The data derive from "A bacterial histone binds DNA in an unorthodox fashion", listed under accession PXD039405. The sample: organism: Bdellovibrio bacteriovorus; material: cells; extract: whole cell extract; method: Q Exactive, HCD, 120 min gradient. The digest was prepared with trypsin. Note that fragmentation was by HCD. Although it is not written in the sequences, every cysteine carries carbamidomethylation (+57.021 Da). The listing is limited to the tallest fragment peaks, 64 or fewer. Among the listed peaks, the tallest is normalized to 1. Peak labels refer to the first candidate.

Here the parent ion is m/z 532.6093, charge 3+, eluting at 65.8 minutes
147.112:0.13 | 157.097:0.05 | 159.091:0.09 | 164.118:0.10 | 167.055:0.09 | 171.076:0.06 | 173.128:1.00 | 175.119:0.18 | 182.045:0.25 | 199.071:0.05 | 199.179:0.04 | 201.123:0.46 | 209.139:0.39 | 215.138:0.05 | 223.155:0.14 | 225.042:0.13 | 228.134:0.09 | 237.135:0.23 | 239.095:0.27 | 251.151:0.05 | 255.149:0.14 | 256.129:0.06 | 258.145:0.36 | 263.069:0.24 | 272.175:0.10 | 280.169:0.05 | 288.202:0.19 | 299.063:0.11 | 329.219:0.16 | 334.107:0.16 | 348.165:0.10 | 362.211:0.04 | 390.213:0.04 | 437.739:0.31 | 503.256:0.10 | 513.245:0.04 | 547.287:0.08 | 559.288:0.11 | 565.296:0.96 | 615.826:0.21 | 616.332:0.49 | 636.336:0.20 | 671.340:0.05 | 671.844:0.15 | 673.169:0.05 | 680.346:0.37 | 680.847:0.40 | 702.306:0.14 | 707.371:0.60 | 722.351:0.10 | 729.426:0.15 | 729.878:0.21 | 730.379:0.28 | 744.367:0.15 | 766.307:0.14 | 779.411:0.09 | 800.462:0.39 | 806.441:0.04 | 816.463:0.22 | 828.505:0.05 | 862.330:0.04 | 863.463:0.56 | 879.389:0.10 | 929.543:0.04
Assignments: y1 +R (175.119); y4++ +EVR (280.169); y7++ +ISD (437.739); y10++ +GAD (559.288); y11++ +L (615.826); y12++ +E (680.346); y13++ +V (729.878); b2 +HV (237.135); b7 (722.351); y6-NH3 (744.367); y12-H2O++ (671.340); b3-H2O (348.165); a2 (209.139); y12++ iso1 (680.847); y13++ iso1 (730.379)
Interpretation: HVELGADISDEVRR
Reliability: near certain
Runners-up: none in contention
PTMs: none | Molecular formula: C66H110N22O24 | Monoisotopic mass: 1594.8063 Da | Precursor error: -0.2 ppm | Bond coverage: 7 of 13 | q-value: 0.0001 | Source protein: UDP-3-O-acyl-N-acetylglucosamine deacetylase (lpxC, Q6MKC0) | Taxon: Bdellovibrio bacteriovorus
Probable co-eluting peptide: SLGVAAPGTYK [z=2] - y1 (147.112); b2 (201.123); b3 (258.145); y5 (565.296); y6 (636.336); y7 (707.371); y8 (806.441); y9 (863.463)